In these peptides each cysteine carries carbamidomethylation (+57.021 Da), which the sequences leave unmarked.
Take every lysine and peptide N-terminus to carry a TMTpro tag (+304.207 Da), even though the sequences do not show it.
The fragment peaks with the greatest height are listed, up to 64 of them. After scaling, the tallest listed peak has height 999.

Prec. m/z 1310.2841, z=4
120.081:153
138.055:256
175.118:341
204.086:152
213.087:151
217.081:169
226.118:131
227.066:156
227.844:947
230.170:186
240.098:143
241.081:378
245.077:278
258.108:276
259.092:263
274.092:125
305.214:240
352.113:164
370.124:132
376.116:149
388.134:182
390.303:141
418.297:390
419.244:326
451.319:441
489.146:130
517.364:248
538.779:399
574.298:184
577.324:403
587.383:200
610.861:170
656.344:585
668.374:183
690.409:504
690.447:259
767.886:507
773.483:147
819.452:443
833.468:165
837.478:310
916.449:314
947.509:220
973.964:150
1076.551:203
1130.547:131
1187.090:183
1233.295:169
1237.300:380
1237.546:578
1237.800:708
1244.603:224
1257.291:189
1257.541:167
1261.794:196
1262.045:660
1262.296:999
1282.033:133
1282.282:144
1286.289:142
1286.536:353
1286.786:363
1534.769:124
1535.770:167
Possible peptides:
- LVSNDNEFDS[+79.9663]DEDEHS[+79.9663]DS[+79.9663]GNDLALEDHEDDDEEELLKR: more likely than not
Neutral mass: 5237.107 Da
Matched peaks:
mz,ion
175.118,y(1)+
610.861,y(7)++
668.374,y(8)++
916.449,y(12)++
973.964,y(13)++
1130.547,y(16)++
1187.090,y(17)++
1244.603,y(18)++
418.297,b(1)+
517.364,b(2)+
833.468,b(5)+
947.509,b(6)+
1076.551,b(7)+
390.303,a(1)+
120.081,F immonium
305.214,whole tag

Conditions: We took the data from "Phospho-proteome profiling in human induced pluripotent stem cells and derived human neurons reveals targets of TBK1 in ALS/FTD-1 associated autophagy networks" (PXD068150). Sample species: Homo sapiens. Recorded for this sample: method: TMTpro 18-plex, Orbitrap HCD MS2. Protease: trypsin. Fragmented using HCD.